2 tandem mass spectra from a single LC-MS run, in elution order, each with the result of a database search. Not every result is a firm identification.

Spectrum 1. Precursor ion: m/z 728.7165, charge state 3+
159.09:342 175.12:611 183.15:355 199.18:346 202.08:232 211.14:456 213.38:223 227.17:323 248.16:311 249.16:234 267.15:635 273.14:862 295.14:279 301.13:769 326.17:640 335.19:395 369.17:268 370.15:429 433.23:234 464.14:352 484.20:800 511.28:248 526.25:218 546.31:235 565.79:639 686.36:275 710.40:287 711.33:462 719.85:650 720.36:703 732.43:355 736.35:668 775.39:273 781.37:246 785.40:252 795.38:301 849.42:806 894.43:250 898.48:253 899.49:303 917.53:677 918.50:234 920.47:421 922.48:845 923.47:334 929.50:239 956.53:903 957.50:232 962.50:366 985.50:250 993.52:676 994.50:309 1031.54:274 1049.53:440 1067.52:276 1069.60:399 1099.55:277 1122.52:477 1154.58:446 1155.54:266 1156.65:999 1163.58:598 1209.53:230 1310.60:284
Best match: KADFGYLLSANSNASVIATNK
Posterior probability: 55%
Labelled peaks: 433.23 -> y4 | 546.31 -> y5 | 686.36 -> y14-H2O++ | 732.43 -> y7 | 899.49 -> y9-H2O | 962.50 -> b19++ | 1049.53 -> b10-NH3 | 1163.58 -> b11-NH3

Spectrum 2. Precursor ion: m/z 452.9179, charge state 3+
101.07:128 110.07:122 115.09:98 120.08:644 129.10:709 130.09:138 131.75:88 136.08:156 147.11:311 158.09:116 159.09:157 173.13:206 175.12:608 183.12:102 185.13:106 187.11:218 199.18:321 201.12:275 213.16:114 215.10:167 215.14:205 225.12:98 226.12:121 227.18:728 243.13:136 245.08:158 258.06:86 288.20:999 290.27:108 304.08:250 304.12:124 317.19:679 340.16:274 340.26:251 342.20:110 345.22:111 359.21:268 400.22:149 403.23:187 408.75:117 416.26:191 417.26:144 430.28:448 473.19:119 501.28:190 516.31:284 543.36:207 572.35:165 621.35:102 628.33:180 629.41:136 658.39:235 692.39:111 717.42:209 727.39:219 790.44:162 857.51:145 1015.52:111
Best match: ELVDELDLIAAR
Posterior probability: 98%
Precursor error: +1.6 ppm; Cleavages seen: 7 of 11
Labelled peaks: 158.09 -> y1-NH3 | 175.12 -> y1 | 215.14 -> a2 | 225.12 -> b2-H2O | 243.13 -> b2 | 317.19 -> y3 | 342.20 -> b3 | 430.28 -> y4 | 473.19 -> int DELD | 543.36 -> y5 | 658.39 -> y6 | 1015.52 -> y9

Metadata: Sample origin: Maribacter sp. MAR_2009_72. Conditions of this sample: strain: MAR_2009_72 (DSM 29384); material: cells; medium: HaHa_100V with 0.3 g/L casamino acids; treatment: galactose; dose: 2 g/L; time: harvest at OD600 0.25. Proteins were subjected to digestion with trypsin. Tandem mass spectra were obtained on Q Exactive HF by means of HCD fragmentation.